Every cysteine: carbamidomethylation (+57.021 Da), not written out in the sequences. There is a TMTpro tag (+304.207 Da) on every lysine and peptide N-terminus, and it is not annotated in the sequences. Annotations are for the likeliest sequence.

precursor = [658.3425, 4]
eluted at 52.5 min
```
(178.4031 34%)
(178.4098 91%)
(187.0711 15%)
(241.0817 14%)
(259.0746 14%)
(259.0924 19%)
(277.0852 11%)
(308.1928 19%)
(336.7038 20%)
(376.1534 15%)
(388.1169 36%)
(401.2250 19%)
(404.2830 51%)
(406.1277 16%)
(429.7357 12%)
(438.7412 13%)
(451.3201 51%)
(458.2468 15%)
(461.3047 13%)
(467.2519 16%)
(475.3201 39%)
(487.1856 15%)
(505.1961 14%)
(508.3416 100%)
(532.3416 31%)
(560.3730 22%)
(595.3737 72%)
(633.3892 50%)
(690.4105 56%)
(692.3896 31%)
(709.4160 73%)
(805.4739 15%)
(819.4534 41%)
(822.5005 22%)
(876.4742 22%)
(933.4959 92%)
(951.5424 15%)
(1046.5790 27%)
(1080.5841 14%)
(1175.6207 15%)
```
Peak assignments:
mz,ion
508.3416,y2
933.4959,b8
709.4160,y4
595.3737,y3
690.4105,b5
451.3201,y1
404.2830,b1
633.3892,b4
819.4534,b6
475.3201,b2
388.1169,internal-EEM(ox)-H2O
532.3416,b3
692.3896,y4-NH3
1046.5790,b9
876.4742,b7
822.5005,y5
259.0924,internal-EE
406.1277,internal-EEM(ox)
187.0711,internal-GE
376.1534,internal-EM(ox)V
805.4739,y5-NH3
951.5424,y6
1175.6207,b10
505.1961,internal-EEM(ox)V
259.0746,internal-EM(ox)-H2O
1080.5841,y7
241.0817,internal-EE-H2O
277.0852,internal-EM(ox)
Likeliest peptide: VAGTGEGGLEEM(ox)VEELNSGK
P(correct): 0.99
Mods: oxidation on M12; Molecular formula: C98[13C]14H186N24[15N]4O41S; Calculated mass: 2629.3402 Da; Precursor mass error: +0.3 ppm; Intensity explained: 77%; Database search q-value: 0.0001; Neutral mass: 2629.341 Da; Order not shown by the fragments: E11-V13

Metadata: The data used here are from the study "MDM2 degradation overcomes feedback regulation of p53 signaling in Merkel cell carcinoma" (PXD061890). Taxon: Homo sapiens. Enzymatic digestion was performed using trypsin. Tandem mass spectra were obtained on Orbitrap Fusion Lumos by means of HCD fragmentation.